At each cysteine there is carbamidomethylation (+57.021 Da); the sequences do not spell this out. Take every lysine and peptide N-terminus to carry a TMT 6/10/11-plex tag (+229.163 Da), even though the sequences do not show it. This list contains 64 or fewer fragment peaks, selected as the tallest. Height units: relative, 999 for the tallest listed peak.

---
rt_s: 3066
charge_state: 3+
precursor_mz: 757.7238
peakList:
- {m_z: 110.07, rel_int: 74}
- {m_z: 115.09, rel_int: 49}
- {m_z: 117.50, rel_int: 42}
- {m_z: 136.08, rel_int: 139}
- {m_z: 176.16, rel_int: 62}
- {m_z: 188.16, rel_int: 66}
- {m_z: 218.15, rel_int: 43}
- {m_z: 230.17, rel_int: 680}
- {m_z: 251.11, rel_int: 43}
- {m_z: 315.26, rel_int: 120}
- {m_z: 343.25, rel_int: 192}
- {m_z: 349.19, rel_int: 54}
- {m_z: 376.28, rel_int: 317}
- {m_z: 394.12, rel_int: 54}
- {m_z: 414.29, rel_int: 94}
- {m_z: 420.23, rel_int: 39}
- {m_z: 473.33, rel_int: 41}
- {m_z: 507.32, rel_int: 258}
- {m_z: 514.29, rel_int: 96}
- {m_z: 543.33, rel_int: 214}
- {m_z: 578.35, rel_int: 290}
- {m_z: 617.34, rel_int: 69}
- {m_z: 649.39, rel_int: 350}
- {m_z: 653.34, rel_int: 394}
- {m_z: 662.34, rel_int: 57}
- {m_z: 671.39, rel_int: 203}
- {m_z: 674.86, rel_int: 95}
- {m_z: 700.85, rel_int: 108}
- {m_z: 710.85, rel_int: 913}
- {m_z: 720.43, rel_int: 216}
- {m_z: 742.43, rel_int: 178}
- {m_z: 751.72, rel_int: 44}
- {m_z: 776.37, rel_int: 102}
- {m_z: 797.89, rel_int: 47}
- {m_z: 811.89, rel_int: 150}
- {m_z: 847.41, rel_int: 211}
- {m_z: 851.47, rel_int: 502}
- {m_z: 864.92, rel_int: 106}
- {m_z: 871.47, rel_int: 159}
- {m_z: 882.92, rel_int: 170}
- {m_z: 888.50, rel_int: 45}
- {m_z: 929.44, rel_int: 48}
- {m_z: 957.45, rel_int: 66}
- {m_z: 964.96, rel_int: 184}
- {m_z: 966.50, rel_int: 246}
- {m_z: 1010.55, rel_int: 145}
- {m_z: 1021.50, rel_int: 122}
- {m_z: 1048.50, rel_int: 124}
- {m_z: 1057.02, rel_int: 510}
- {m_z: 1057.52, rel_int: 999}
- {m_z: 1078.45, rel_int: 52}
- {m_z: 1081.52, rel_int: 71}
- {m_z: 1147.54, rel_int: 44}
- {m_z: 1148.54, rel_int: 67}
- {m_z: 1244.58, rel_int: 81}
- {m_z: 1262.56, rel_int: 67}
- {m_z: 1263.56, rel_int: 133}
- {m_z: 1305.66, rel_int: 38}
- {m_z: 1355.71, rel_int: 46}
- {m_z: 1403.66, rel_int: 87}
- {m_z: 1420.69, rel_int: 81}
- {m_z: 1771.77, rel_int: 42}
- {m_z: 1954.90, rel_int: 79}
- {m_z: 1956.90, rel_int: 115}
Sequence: LAEQAERYDDMAAAMK
Match confidence: 99%
Close rivals: none
Chemical formula: C91[13C]8H161N23[15N]2O31S2 | Intensity explained: 69% | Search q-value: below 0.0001 | Neutral mass: 2270.150 Da | Order taken from the database: none
Peaks accounted for: 376.28 is y1, 507.32 is y2, 578.35 is y3, 649.39 is y4, 720.43 is y5, 851.47 is y6, 966.50 is y7, 1081.52 is y8, 1244.58 is y9, 700.85 is y10^2+, 864.92 is y13^2+, 929.44 is y14^2+, 964.96 is y15^2+, 343.25 is b1, 414.29 is b2, 543.33 is b3, 671.39 is b4, 742.43 is b5, 871.47 is b6, 514.29 is b7^2+, 1305.66 is b9, 653.34 is b9^2+, 1420.69 is b10, 710.85 is b10^2+, 776.37 is b11^2+, 811.89 is b12^2+, 847.41 is b13^2+, 882.92 is b14^2+, 1010.55 is b7-17, 1403.66 is b10-17, 315.26 is a1, 751.72 is p-18^3+, 394.12 is internal-YDD, 136.08 is imm Y, 230.17 is whole tag

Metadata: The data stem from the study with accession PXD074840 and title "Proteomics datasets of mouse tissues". The analysed material came from Mus musculus. The protease here was trypsin. Instrument used: Orbitrap Exploris 240. Fragmentation used: HCD.